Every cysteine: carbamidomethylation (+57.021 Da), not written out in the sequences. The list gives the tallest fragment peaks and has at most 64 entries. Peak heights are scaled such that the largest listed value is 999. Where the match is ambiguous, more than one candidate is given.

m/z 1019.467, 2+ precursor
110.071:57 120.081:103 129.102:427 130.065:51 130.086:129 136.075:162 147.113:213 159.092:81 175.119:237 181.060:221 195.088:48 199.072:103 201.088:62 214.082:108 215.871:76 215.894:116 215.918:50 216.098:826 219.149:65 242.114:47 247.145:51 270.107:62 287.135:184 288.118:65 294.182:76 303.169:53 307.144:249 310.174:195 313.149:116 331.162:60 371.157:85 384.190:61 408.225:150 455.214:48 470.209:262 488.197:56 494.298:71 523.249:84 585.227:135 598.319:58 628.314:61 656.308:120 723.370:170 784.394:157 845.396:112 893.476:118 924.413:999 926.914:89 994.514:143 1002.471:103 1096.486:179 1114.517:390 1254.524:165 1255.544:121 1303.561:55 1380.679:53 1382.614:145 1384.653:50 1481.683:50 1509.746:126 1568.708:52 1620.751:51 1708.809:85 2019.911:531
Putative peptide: WPGSEVKGTGDPLEDYCK
Chance of being right: 0.90
Modified residues: only the fixed ones; Molecular formula: C89H132N22O31S; Theoretical neutral mass: 2036.9150 Da; Share of listed intensity explained: 53%; Cleavages seen: 8 of 17
Peak assignments:
  924.413 y7
  216.098 internal GTG
  129.102 y1-H2O
  1114.517 b11
  470.209 y3
  307.144 y2
  147.113 y1
  1096.486 b11-H2O
  1254.524 y11
  136.075 Imm-Y
  784.394 b7
  1382.614 y12
  585.227 y4
  130.086 y1-NH3
  656.308 b6
  371.157 internal PGSE
  159.092 Imm-W
  270.107 internal GDP
  598.319 internal PGSEVK
  1568.708 b15
  1481.683 y13
  455.214 internal DPLE
  242.114 internal PGS

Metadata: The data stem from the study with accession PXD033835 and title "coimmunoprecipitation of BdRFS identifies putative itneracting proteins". The sample material stems from Brachypodium distachyon. The study looks for proteins that interact with the Brachypodium distachyon Regulator of Stress and Flowering protein (BdRFS) in healthy leaf tissue. An N-terminally His-SUMO-tagged BdRFS, truncated by its first 45 residues to make it soluble, was used as bait for co-immunoprecipitation, and the eluted proteins were identified by LC-MS/MS. Recorded for this sample: material: leaf; health: healthy; extract: co-immunoprecipitation eluate, in-gel trypsin digest. Digestion was done with trypsin. The mass spectrometer used for acquisition was Q Exactive HF. Peaks come from MaxQuant's processed lists, in which most multiply charged fragments are given as 1+.